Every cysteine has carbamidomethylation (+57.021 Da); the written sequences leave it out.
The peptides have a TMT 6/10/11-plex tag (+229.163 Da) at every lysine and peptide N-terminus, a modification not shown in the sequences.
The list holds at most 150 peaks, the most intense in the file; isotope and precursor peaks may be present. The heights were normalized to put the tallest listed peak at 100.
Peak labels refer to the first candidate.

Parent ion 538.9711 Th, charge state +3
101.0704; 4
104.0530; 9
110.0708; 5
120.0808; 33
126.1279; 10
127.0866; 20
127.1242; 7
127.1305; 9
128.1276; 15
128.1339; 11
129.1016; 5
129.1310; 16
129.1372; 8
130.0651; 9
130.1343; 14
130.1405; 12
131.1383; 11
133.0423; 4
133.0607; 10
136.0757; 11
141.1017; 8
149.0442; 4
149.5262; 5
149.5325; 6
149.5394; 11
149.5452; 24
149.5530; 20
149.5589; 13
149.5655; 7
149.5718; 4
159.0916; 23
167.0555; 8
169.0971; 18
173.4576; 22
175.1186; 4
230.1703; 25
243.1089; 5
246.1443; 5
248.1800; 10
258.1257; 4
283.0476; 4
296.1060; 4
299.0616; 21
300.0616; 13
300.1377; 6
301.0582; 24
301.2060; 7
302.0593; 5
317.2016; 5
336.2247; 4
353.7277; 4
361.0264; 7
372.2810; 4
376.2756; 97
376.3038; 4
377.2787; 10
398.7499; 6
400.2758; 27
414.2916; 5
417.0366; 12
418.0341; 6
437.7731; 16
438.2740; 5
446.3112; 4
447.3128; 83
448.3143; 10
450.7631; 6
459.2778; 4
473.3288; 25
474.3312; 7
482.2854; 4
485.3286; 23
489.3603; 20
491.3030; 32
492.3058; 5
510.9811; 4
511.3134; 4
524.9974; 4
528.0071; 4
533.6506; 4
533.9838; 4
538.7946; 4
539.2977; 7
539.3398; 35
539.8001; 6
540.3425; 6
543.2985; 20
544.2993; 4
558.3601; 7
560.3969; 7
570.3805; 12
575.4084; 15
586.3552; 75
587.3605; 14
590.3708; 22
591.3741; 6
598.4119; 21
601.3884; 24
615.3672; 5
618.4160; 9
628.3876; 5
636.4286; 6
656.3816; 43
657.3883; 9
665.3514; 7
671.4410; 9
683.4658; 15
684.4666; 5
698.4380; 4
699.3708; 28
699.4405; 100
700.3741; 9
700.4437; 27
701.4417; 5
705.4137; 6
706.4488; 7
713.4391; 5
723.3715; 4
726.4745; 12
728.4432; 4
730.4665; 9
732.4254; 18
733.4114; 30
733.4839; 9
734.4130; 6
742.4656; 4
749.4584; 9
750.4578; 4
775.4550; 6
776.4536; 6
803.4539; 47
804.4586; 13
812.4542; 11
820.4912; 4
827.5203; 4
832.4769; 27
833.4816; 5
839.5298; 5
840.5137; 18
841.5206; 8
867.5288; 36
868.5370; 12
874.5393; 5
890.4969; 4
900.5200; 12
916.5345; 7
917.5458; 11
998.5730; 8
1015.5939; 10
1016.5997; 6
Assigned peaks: [(376.2756, "y1 +K"), (699.3708, "y3 +CY"), (812.4542, "y4 +L"), (317.2016, "b1 +S"), (543.2985, "b3 +PE"), (656.3816, "b4 +L"), (803.4539, "b5 +F"), (916.5345, "b6 +L"), (628.3876, "a4"), (775.4550, "a5"), (120.0808, "imm. F"), (133.0423, "imm. C(cam)"), (136.0757, "imm. Y"), (230.1703, "tag ion"), (126.1279, "reporter ion"), (127.1242, "reporter ion"), (127.1305, "reporter ion"), (128.1276, "reporter ion"), (128.1339, "reporter ion"), (129.1310, "reporter ion"), (129.1372, "reporter ion"), (130.1343, "reporter ion"), (130.1405, "reporter ion"), (131.1383, "reporter ion"), (377.2787, "y1 M+1"), (544.2993, "b3 M+1"), (657.3883, "b4 M+1"), (700.3741, "y3 M+1"), (804.4586, "b5 M+1")]
Possible peptides: {"SPELFLCYK": "95%"}
Chemical formula: C70[13C]8H121N13[15N]2O19S; Mass error: +1.3 ppm; Intensity explained: 26%; Backbone bonds with an ion: 6 of 8; From protein: DENN domain-containing protein 4C (DENND4C, Q5VZ89); Measured neutral mass: 1613.891 Da

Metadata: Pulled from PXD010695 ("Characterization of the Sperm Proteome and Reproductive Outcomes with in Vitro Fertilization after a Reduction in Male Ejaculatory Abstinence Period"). Sample: Homo sapiens. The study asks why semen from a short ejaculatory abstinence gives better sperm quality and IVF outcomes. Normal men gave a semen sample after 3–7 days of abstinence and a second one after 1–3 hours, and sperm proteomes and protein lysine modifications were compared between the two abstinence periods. Sample conditions: material: sperm from semen; clinical group: normal. For digestion, trypsin was used. MS/MS on Orbitrap Fusion, fragmentation by HCD.